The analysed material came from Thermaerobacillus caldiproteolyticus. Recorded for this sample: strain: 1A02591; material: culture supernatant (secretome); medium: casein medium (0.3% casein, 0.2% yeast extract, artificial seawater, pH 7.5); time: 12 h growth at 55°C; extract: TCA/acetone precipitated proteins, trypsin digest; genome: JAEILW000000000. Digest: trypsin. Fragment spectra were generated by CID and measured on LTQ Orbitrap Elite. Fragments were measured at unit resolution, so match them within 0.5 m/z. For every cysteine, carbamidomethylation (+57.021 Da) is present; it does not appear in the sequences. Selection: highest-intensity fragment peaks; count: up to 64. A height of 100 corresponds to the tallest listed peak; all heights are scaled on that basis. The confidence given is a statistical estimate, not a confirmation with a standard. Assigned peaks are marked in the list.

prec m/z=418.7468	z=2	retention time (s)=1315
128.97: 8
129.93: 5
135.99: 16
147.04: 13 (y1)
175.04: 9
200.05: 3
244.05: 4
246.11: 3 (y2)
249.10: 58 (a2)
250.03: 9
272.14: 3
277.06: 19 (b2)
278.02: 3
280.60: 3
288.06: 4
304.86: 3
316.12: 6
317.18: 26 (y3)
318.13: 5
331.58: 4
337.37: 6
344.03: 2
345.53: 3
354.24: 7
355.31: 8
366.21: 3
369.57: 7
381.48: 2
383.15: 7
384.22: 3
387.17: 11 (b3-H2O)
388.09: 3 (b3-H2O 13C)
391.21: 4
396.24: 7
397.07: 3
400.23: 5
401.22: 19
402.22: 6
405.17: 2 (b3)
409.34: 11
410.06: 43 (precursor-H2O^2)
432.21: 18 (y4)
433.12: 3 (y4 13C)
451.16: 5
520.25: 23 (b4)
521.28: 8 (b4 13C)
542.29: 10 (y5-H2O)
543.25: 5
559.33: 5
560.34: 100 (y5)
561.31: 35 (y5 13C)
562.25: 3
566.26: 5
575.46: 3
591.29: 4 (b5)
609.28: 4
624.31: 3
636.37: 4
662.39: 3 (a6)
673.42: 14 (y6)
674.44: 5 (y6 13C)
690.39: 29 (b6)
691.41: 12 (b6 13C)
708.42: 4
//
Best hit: YLKDAVK
Confidence: 99%
Modified residues: none
Molecular formula: C39H65N9O11
Precursor mass error: -1.6 ppm
Bond coverage: 6 of 6
Neutral mass: 835.479 Da
Residues the ladder does not order: none